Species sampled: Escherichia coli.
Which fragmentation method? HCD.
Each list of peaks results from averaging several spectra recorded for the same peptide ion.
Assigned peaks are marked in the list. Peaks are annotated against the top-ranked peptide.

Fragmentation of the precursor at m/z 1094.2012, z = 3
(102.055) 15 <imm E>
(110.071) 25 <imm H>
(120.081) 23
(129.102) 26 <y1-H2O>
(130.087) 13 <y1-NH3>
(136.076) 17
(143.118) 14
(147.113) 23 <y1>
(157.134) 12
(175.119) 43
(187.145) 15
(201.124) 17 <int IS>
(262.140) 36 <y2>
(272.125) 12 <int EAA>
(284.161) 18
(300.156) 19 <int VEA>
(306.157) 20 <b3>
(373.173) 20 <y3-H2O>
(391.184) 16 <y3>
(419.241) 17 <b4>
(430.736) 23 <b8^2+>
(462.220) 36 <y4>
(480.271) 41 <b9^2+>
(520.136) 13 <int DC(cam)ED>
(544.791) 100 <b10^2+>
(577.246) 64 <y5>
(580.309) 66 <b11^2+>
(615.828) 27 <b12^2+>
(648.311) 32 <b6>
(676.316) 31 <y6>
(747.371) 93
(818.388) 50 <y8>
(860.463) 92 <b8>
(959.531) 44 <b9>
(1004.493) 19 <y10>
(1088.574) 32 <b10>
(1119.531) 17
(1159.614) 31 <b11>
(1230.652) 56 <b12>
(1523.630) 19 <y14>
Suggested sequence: PAHINDVIVEAAISTILDC(cam)EDSVAAVDAEDK
Conf.: 0.99
Chemical formula: C139H226N36O53S | Calculated mass: 3279.5817 Da | Explained intensity: 80% | Backbone bonds with an ion: 17 of 30 | Taxon: Escherichia coli | Order taken from the database: P1-H3, N5-D6, V7-I8, I13-L17, D18-D21, S22-V23